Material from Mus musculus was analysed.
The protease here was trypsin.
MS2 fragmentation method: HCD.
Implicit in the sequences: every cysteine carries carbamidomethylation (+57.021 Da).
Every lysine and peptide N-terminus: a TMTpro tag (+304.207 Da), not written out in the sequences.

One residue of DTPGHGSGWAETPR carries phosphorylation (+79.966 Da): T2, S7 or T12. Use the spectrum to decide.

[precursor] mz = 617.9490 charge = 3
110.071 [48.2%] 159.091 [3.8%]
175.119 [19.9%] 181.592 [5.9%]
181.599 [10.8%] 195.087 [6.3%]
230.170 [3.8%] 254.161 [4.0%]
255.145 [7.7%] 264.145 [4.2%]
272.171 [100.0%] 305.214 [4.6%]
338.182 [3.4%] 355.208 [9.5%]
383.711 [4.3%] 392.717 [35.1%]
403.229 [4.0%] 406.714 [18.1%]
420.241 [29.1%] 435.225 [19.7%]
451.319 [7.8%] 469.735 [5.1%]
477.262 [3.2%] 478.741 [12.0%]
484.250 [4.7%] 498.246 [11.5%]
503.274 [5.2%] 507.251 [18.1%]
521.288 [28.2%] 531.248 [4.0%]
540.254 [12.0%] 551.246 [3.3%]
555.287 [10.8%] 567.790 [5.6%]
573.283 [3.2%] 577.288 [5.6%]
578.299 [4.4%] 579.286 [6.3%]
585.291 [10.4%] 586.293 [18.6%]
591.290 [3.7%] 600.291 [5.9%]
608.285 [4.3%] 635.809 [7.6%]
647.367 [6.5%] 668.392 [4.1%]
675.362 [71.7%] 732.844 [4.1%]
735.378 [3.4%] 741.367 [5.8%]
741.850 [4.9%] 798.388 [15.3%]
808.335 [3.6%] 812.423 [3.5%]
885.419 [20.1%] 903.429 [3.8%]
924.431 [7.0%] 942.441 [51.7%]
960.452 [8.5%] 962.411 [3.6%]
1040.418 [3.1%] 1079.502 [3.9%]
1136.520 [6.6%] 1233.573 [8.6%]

T12 is the site: DTPGHGSGWAET[+79.9663]PR. The observation of b7^2 at 478.741, b8^2 at 507.251 and b10^2 at 635.809 is consistent with T12 and inconsistent with S7. Compatible with b6^2 at 435.225, b2 at 521.288 and b4 at 675.362: T12. Not compatible: T2.

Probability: 0.99
Peak annotations: Imm-H (110.071), Imm-W (159.091), y1 (175.119), int GH (195.087), y2-H2O (254.161), y2-NH3 (255.145), y2 (272.171), tag ion (305.214), y3-H3PO4 (355.208), b5^2 (406.714), b1 (420.241), b6^2 (435.225), b7-H2O^2 (469.735), b7^2 (478.741), y4-H3PO4 (484.250), b8-H2O^2 (498.246), b2-H2O (503.274), b8^2 (507.251), b2 (521.288), y10-H3PO4^2 (540.254), y5-H3PO4 (555.287), precursor-H3PO4^3 (585.291), b9-H2O^2 (591.290), b9^2 (600.291), b10^2 (635.809), a4 (647.367), b4 (675.362), y6-H3PO4 (741.367), b12-H3PO4^2 (741.850), y7-H3PO4 (798.388), b5 (812.423), y8-H3PO4 (885.419), y9-H3PO4 (942.441), y9 (1040.418), y10-H3PO4 (1079.502), y11-H3PO4 (1136.520), y12-H3PO4 (1233.573)